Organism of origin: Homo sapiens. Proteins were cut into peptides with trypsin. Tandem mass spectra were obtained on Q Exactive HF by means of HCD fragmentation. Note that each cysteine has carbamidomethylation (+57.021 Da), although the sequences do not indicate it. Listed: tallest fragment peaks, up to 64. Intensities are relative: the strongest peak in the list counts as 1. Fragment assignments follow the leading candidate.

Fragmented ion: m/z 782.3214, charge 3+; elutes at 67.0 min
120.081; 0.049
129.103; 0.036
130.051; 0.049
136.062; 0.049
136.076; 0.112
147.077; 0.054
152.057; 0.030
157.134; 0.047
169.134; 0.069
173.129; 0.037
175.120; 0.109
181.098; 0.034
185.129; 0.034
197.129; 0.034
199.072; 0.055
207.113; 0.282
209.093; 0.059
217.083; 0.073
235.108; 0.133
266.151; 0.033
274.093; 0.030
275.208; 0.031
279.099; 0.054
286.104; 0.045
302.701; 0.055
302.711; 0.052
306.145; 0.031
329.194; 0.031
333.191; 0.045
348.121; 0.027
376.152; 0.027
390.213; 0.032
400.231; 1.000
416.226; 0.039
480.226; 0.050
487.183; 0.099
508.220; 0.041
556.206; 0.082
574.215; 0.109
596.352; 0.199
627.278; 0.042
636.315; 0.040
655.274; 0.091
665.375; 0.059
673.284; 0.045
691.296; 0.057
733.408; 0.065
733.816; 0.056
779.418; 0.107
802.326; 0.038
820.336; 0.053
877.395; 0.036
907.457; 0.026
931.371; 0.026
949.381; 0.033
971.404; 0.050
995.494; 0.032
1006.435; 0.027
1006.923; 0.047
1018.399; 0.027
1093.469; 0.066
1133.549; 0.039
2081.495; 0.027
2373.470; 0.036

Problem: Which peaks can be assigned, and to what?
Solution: 175.12 [y1], 400.23 [y3], 596.35 [y5], 877.40 [y7], 1006.44 [y8], 1093.47 [y9], 655.27 [y11²⁺], 691.30 [b6], 820.34 [b7], 949.38 [b8], 665.38 [y6-H3PO4], 333.19 [y6-H3PO4²⁺], 779.42 [y7-H3PO4], 390.21 [y7-H3PO4²⁺], 995.49 [y9-H3PO4], 209.09 [b2-H2O], 487.18 [b4-H2O], 574.22 [b5-H2O], 673.28 [b6-H2O], 802.33 [b7-H2O], 931.37 [b8-H2O], 1018.40 [b9-H2O], 169.13 [int(PV-CO)], 197.13 [int(PV)], 199.07 [int(ES-H2O)], 217.08 [int(ES)], 279.10 [int(YD)], 376.15 [int(PYD)], 136.08 [immonium Y]

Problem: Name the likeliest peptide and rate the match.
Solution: EPYDSVEESSESENS[Phospho]PVPQR (99%)

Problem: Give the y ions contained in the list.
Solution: y1, y3, y5, y7, y8, y9 and y11.

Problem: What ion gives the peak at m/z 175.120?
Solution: Peak at m/z 175.120, assigned y1: the last residue (R), charge 1+.

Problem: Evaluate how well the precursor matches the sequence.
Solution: The calculated m/z equals 782.3199; accordingly, the error equals +1.9 ppm.

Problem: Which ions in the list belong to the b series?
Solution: b6, b7 and b8.